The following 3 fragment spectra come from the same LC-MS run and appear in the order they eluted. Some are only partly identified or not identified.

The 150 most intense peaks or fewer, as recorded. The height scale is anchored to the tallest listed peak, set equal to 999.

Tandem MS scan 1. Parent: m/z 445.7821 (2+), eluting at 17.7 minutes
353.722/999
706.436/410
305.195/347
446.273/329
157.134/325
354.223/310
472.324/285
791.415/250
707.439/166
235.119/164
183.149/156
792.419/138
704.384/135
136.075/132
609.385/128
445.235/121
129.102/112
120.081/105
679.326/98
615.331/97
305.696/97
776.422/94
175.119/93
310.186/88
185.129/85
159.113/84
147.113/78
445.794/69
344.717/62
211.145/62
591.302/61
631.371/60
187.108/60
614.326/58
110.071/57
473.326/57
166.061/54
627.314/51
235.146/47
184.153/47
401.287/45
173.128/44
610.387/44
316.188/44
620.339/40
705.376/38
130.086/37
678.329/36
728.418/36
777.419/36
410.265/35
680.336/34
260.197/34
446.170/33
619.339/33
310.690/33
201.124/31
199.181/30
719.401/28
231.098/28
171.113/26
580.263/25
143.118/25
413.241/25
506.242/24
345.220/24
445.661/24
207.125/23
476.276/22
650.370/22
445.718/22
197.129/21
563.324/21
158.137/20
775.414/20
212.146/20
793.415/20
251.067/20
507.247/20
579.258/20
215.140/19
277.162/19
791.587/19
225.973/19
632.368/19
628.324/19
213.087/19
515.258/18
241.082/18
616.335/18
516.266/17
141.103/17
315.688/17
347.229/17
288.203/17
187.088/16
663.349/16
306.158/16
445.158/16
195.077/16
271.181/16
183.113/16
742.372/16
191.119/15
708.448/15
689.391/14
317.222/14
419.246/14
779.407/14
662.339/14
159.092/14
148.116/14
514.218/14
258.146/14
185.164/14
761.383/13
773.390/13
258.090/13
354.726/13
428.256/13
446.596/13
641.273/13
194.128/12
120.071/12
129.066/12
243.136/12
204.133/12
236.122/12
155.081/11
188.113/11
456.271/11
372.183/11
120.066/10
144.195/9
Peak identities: y1 at 175.12 | y2 at 288.20 | y3 at 401.29 | y4 at 472.32 | y5 at 609.39 | y5^2 at 305.20 | y6 at 706.44 | y6^2 at 353.72 | y7^2 at 410.27 | b2 at 185.13 | a2 at 157.13 | int LP-CO at 183.15 | int PH-CO at 207.13 | int LP at 211.15 | int PH at 235.12 | int PHA at 306.16 | imm(H) at 110.07 | a2 M+1 at 158.14 | int LP-CO M+1 at 184.15 | int LP M+1 at 212.15 | int PH M+1 at 236.12 | y5^2 M+1 at 305.70 | y6^2 M+1 at 354.22 | y6^2 M+2 at 354.73 | y4 M+1 at 473.33 | y5 M+1 at 610.39 | y6 M+1 at 707.44 | y6 M+2 at 708.45
Top hit: ALPHAIIR
Match confidence: 0.50
Could also be: ALPHAILR (0.50)
Measured neutral mass: 889.550 Da

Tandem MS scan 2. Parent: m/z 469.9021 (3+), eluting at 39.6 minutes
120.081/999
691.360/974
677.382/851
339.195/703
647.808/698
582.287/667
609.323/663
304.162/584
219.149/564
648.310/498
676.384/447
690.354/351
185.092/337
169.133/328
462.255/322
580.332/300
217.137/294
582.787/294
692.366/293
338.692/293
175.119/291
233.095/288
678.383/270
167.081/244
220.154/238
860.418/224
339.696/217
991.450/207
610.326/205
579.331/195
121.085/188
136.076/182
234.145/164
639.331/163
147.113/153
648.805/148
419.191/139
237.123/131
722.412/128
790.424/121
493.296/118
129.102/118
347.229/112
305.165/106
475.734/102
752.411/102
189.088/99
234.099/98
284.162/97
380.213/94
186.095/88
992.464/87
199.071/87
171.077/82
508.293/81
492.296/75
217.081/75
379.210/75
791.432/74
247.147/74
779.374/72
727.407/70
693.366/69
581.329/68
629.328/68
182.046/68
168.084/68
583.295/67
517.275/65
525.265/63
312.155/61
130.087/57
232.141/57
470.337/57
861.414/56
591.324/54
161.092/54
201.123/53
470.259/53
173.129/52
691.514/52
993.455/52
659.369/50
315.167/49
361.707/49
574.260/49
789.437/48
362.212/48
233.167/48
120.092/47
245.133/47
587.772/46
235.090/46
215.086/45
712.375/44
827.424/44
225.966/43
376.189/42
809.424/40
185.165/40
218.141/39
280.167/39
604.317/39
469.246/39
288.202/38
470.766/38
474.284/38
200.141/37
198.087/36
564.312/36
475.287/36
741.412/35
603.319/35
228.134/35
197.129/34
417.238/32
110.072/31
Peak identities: y1 at 175.12 | y2 at 304.16 | y3 at 419.19 | y5 at 629.33 | y5^2 at 315.17 | y8^2 at 475.73 | y9^2 at 525.27 | y10^2 at 582.29 | y11^2 at 647.81 | b2 at 245.13 | b7 at 779.37 | a2 at 217.14 | a2 M+1 at 218.14 | y2 M+1 at 305.17 | y10^2 M+1 at 582.79 | y11^2 M+1 at 648.31
Top hit: IMNVIGEPIDER and a sodium ion in place of a proton (+21.982 Da), position not fixed by the fragments
Match confidence: 0.90
Could also be: n/a
Measured neutral mass: 1406.684 Da

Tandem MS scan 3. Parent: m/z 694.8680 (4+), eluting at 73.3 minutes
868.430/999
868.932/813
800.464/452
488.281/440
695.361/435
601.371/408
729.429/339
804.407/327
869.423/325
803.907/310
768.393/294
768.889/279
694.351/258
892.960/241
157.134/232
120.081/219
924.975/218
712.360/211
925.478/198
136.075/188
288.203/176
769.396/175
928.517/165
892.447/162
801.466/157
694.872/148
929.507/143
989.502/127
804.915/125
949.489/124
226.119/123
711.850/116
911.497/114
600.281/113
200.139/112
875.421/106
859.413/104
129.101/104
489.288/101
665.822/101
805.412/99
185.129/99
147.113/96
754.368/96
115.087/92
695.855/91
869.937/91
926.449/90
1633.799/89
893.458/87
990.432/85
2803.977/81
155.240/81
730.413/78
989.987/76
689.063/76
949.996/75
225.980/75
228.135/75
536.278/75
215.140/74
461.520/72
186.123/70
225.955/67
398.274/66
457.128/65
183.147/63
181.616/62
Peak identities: y2 at 288.20 | y4 at 488.28 | y5 at 601.37 | y6 at 729.43 | y7 at 800.46 | y8 at 928.52 | b1 at 186.12 | b12^2 at 711.85 | b13^2 at 768.39 | b14^2 at 803.91 | b14^3 at 536.28 | b15^2 at 868.43 | b16^2 at 924.98 | y8-NH3 at 911.50 | b15-H2O^2 at 859.41 | precursor^4 at 694.87 | int IA-CO at 157.13 | int IA at 185.13 | y4 M+1 at 489.29 | b13^2 M+1 at 768.89 | b13^2 M+2 at 769.40 | y7 M+1 at 801.47 | b14^2 M+1 at 804.41 | b14^2 M+2 at 804.92 | b14^2 M+3 at 805.41 | b15^2 M+1 at 868.93 | b16^2 M+1 at 925.48
Top hit: (cam)-KIEGDVTEIHDQIAELQAQIAELR
Match confidence: 0.15
Could also be: KIEGDVTEIH(cam)DQIAELQAQIAELR (0.10)
Measured neutral mass: 2775.443 Da

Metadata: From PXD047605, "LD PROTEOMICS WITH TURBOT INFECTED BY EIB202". In terms of species, the sample is from Scophthalmus maximus. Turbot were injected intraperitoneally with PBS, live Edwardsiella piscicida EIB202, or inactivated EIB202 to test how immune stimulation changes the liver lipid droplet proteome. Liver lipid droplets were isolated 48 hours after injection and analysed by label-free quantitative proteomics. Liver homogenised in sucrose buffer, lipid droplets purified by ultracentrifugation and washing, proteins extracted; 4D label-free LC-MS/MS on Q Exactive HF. Sample conditions: material: liver lipid droplets; time: 48 hours post-injection; treatment: PBS injection (control). The proteins were cleaved with trypsin. The instrument in this experiment was Q Exactive HF; ions were fragmented by HCD.